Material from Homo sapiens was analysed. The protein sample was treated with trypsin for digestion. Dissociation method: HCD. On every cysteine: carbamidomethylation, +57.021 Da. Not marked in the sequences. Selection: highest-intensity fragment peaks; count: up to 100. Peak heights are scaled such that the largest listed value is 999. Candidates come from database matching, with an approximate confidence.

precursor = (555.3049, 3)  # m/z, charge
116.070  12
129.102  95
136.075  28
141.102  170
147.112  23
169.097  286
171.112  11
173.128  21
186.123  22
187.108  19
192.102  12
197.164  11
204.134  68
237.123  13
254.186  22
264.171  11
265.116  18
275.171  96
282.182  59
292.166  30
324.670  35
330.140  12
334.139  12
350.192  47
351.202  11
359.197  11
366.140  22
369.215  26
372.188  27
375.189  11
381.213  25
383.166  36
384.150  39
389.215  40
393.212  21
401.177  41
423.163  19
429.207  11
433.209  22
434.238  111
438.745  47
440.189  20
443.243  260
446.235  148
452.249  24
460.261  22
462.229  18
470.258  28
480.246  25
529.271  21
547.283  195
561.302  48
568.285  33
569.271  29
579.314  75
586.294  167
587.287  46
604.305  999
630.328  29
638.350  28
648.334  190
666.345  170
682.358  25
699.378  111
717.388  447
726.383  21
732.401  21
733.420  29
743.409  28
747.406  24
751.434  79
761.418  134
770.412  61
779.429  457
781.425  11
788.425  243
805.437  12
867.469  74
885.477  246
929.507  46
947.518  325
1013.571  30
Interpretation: KYTSVSLPAIGTGNAGK
Confidence: 99%
Mods: none
Theoretical neutral mass: 1662.8941 Da
Precursor mass error: -0.7 ppm
Explained intensity: 90%
Bonds covered: 15 of 16
Source protein: Protein mono-ADP-ribosyltransferase PARP15 (PARP15, Q460N3)
Location: 399-415
Taxon: Homo sapiens
Peak identities: 129.102: y1-H2O; 136.075: imm. Y; 141.102: internal PA-CO; 147.112: y1; 169.097: internal PA; 171.112: internal IG; 186.123: y2-H2O; 187.108: y2-NH3; 204.134: y2; 237.123: internal YT-CO; 264.171: a2; 265.116: internal YT; 275.171: y3; 282.182: internal LPA; 292.166: b2; 324.670: b6-H2O^2; 330.140: internal GTGN; 350.192: y8-H2O^2; 359.197: y8^2; 369.215: internal SLPA; 372.188: y4-NH3; 375.189: internal TSVS; 381.213: b7-H2O^2; 389.215: y4; 393.212: b3; 429.207: y5-NH3; 434.238: y10-H2O^2; 438.745: b8^2; 443.243: y10^2; 446.235: y5; 452.249: a4; 462.229: b4-H2O; 480.246: b4; 529.271: y6-H2O; 547.283: y6; 561.302: b5-H2O; 579.314: b5; 586.294: y7-H2O; 604.305: y7; 638.350: b13^2; 648.334: b6-H2O; 666.345: b6; 699.378: y8-H2O; 717.388: y8; 751.434: a7; 761.418: b7-H2O; 770.412: y9-H2O; 779.429: b7; 788.425: y9; 867.469: y10-H2O; 885.477: y10; 929.507: b9-H2O; 947.518: b9